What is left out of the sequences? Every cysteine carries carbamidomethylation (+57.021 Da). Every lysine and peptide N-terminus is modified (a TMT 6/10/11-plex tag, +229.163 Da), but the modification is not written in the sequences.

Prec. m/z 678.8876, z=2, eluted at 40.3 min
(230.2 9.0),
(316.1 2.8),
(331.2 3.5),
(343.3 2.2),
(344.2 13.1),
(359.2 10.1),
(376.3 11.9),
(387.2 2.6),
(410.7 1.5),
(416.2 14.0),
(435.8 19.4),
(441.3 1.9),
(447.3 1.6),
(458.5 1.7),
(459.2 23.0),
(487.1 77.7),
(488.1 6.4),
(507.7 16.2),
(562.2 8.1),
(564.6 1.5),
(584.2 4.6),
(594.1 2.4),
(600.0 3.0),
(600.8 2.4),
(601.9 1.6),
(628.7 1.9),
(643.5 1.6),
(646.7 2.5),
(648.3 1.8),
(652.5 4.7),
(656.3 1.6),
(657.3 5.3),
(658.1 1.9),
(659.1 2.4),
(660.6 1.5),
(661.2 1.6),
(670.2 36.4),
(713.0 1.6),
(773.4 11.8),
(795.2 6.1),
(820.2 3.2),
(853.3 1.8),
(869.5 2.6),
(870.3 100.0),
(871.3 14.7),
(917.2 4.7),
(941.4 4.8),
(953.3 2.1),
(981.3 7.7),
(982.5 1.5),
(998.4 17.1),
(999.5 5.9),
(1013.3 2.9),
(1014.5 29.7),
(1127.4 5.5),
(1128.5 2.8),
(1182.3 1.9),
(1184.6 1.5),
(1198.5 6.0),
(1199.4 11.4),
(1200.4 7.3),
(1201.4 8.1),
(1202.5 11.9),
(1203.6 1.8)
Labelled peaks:
- y1 +K, 376.3
- y2 +W, 562.2
- y4 +PN, 773.4
- y4++, 387.2
- y5 +P, 870.3
- y5++, 435.8
- y6 +A, 941.4
- y7 +G, 998.4
- b2 +EG, 416.2
- b3 +A, 487.1
- b4 +P, 584.2
- b6 +PN, 795.2
- b7 +W, 981.3
- a3, 459.2
- a7, 953.3
- b1 or y1-NH3, 359.2
- p-H2O++, 670.2
- b3 isotope, 488.1
- y5 isotope, 871.3
- b7 isotope, 982.5
- y7 isotope, 999.5
Assignment: EGAPPNWK
Est. probability: 99%
PTMs: only the fixed ones
Calculated monoisotopic mass: 1355.7603 Da
Precursor error: +0.2 ppm
Explained intensity: 66%
Backbone bonds with an ion: 6 of 7
Protein match: Actin-like protein 6B (Actl6b, Q99MR0)
Neutral mass: 1355.761 Da
Residues the ladder does not order: P5-N6

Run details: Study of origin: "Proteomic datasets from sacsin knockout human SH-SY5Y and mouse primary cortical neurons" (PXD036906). In terms of species, the sample is from Mus musculus. The digestion used trypsin. The peptide ions were fragmented by CID. The fragment scans are low resolution (about ±0.5 m/z).